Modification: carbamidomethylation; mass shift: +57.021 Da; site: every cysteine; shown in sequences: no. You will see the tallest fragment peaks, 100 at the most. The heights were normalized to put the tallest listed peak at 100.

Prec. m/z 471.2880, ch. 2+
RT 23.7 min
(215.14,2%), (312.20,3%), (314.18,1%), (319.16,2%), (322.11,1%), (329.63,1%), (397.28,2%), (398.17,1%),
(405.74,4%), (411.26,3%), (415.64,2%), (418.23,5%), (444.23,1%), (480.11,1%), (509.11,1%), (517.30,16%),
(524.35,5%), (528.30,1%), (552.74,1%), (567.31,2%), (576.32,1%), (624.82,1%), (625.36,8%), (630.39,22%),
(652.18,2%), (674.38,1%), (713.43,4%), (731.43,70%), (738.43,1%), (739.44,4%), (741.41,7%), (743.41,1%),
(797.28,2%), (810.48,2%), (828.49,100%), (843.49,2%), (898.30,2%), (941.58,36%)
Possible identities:
* LPTLVVDGK (99%)
Mods: none
Calculated mass: 940.5593 Da
Error: +2.2 ppm
Intensity explained: 76%
Backbone bonds with an ion: 7 of 8
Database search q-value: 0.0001
Residues the ladder does not order: G8-K9
Labelled peaks:
  319.16 y(3)
  418.23 y(4)
  517.30 y(5)
  630.39 y(6)
  731.43 y(7)
  828.49 y(8)
  524.35 b(5)
  738.43 b(7)
  713.43 y(7)-H2O
  810.48 y(8)-H2O
  405.74 y(8)-H2O++
  215.14 int(TL)
  411.26 int(PTLV)
  625.36 int(PTLVVD)

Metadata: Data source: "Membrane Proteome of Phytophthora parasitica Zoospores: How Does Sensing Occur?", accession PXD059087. The sample was taken from Phytophthora nicotianae. Recorded for this sample: material: zoospore flagella membrane fraction; time: zoospore stage; medium: V8 liquid medium, then 2% water agar for 7 days, zoospores released in water; extract: membrane-enriched (Mem-PER), SDS-PAGE gel band in-gel tryptic digest. Protease: trypsin. The peptides were measured on timsTOF Pro.